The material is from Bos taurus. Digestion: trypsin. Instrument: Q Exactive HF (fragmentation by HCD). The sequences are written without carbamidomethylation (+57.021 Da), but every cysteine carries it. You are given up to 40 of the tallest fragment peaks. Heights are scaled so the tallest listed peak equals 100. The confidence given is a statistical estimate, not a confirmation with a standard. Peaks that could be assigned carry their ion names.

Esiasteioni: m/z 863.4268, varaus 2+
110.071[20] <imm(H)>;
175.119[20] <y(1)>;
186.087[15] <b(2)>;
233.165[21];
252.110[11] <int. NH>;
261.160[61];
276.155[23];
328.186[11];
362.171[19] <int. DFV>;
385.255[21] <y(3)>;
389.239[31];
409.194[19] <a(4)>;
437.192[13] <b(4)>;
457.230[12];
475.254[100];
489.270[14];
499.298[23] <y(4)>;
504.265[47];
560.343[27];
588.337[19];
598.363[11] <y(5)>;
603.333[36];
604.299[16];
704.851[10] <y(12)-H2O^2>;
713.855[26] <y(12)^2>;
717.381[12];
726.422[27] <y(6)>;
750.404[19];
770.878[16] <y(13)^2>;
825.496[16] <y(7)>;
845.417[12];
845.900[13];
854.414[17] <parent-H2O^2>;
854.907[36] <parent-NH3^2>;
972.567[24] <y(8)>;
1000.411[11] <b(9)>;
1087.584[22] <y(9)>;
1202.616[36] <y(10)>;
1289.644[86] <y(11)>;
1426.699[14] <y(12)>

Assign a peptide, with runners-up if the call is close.
GQNHSDDFVQVNPLR (prob. 0.90)